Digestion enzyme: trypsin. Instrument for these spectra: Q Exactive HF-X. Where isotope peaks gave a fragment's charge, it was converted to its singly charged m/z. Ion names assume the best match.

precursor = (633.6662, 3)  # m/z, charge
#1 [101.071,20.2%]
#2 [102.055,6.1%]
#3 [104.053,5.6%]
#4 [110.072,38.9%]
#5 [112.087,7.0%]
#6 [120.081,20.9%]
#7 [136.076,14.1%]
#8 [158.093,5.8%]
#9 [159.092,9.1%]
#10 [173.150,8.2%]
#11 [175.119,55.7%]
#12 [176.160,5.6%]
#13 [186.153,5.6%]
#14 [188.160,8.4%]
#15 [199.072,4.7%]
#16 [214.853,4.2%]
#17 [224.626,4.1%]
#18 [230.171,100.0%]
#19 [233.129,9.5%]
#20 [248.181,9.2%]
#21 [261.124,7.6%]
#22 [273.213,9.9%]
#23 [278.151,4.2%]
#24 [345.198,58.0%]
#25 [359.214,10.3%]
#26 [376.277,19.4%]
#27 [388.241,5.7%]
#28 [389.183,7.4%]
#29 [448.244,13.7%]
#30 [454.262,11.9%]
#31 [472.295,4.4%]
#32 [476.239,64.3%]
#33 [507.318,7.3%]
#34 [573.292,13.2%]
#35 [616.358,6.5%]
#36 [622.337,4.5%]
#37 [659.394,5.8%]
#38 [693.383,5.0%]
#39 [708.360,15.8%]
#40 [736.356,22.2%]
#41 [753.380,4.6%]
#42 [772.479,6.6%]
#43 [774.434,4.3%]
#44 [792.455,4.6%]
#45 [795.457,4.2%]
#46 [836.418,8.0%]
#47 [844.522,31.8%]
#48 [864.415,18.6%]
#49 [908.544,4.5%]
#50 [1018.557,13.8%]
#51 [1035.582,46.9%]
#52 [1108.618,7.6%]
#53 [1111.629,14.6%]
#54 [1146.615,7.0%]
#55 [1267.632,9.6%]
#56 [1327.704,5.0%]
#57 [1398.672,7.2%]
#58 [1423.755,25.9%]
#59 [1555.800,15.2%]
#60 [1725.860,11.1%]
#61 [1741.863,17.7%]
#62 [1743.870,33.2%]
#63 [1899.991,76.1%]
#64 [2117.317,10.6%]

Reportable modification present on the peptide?
Yes, this peptide has a TMT 6/10/11-plex tag on the N-terminus and a TMT 6/10/11-plex tag on K9.

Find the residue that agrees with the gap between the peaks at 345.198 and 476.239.
gap=131.041; residue=methionine (M); residue mass=131.040

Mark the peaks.
175.119: y1 +R
1035.582: y7
1423.755: y10 +PYQ
345.198: b1 +(tmt)-D
476.239: b2 +M
573.292: b3 +P
736.356: b4 +Y
864.415: b5 +Q
158.093: y1-NH3
774.434: y5-NH3
1018.557: y7-NH3
1146.615: y8-NH3
448.244: a2
708.360: a4
836.418: a5
389.183: internal PYQ
101.071: imm Q
104.053: imm M
112.087: imm R-NH3
120.081: imm F
136.076: imm Y
230.171: intact tag

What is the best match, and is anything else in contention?
(tmt)-DMPYQPFSK(tmt)GDR, 0.99

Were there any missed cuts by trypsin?
1, namely after K9.

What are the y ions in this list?
y1, y7 and y10.

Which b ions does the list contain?
b1, b2, b3, b4 and b5.